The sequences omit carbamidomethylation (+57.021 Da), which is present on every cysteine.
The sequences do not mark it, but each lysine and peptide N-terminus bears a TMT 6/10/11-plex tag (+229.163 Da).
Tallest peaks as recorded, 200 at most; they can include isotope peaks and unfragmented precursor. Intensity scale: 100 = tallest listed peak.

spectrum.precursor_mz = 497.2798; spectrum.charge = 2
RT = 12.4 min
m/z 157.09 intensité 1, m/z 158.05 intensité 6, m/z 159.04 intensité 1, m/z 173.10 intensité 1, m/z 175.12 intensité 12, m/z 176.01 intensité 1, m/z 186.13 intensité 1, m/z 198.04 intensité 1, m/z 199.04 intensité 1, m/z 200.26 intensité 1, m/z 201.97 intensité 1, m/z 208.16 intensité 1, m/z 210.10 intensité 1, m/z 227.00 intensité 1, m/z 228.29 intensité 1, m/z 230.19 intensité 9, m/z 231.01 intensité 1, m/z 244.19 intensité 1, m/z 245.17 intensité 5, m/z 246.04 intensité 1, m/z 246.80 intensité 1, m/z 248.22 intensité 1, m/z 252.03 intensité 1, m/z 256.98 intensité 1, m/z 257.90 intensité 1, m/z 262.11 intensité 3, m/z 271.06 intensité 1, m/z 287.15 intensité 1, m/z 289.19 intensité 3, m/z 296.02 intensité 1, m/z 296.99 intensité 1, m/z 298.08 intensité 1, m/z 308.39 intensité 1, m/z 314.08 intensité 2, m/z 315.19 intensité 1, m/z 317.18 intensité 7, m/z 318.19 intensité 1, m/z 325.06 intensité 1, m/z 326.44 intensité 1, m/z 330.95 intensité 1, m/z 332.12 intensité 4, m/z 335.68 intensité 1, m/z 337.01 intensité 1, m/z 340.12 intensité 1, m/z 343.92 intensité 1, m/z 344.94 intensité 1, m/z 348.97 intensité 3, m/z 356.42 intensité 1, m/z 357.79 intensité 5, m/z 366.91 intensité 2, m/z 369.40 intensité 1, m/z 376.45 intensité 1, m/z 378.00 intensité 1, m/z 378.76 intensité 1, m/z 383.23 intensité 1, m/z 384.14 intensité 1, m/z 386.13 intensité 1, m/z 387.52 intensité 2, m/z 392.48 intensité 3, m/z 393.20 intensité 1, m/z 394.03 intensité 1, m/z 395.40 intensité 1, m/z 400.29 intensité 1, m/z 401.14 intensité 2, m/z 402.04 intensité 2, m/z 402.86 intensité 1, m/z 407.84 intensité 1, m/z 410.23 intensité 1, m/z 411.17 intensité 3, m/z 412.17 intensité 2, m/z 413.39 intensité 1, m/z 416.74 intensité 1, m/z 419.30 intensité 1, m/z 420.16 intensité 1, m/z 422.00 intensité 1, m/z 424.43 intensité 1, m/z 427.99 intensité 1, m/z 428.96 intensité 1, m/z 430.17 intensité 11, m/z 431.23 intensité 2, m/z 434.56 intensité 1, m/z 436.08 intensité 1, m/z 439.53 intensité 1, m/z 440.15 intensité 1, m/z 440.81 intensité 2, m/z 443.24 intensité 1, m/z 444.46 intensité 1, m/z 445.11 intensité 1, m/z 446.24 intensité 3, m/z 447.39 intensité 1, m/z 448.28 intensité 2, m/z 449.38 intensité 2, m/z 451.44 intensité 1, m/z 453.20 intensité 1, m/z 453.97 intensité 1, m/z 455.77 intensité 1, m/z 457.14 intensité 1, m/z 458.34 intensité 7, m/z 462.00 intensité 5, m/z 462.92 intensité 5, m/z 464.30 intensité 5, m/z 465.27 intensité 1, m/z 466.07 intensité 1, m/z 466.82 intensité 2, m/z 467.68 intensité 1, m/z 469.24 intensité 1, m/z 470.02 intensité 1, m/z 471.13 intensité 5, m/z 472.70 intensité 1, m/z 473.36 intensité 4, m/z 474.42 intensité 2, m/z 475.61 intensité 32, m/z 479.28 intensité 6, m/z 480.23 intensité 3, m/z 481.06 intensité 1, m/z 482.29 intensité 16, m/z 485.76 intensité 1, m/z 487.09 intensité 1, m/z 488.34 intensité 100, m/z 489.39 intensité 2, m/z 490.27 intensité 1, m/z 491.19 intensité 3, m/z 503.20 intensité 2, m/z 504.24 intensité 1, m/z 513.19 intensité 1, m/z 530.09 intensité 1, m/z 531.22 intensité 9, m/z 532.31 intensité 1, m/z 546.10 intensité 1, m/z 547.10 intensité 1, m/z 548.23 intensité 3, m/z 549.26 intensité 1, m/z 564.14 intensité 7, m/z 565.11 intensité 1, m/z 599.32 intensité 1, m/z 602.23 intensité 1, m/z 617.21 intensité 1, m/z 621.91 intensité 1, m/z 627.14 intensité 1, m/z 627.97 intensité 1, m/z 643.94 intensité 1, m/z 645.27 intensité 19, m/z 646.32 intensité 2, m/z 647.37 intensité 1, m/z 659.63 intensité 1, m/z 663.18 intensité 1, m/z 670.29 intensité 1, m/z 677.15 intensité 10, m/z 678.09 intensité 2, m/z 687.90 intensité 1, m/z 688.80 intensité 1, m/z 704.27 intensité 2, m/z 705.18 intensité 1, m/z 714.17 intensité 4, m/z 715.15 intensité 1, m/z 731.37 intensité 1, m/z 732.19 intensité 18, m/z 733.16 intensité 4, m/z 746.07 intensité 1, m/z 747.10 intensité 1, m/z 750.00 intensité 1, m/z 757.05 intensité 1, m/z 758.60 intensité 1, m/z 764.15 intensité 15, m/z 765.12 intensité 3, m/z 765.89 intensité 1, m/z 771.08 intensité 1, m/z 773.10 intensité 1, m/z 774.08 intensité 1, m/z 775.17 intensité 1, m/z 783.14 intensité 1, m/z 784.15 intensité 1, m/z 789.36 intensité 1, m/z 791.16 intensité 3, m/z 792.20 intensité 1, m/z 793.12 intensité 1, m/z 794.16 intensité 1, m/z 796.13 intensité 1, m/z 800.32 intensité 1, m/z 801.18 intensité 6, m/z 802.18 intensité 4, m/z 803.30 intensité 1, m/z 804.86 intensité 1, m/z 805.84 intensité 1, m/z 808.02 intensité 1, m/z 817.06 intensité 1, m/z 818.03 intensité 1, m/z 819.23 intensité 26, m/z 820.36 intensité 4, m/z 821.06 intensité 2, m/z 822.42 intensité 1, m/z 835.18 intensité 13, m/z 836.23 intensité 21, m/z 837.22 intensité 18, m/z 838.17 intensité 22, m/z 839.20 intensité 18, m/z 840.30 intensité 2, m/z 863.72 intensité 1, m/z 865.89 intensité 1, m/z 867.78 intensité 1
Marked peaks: {"158.05": "y1-NH3", "175.12": "y1", "262.11": "y2", "289.19": "a1", "317.18": "b1", "332.12": "y3-NH3", "348.97": "y3", "430.17": "b2", "431.23": "b2 isotope", "488.34": "precursor-H2O++", "503.20": "a3", "531.22": "b3", "532.31": "b3 isotope", "564.14": "y5", "565.11": "y5 isotope", "645.27": "b4", "646.32": "b4 isotope", "677.15": "y6", "678.09": "y6 isotope", "732.19": "b5", "733.16": "b5 isotope", "819.23": "b6", "820.36": "b6 isotope"}
Possible identities: {"SLTNSSR": "98%"}
PTMs: only the fixed ones
Formula: C37[13C]4H73N12[15N]O15
Calculated monoisotopic mass: 992.5454 Da
Bond coverage: 6 of 6
From protein: Cytosolic carboxypeptidase 1 (Agtpbp1, Q641K1)
Species: Mus musculus
Order not fixed by the main ion series: none

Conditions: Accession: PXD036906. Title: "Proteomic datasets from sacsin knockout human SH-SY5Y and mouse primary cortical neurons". The sample was obtained from Mus musculus. Digested with trypsin. MS/MS fragmentation: CID. MS2 resolution: low (0.5 m/z tolerance).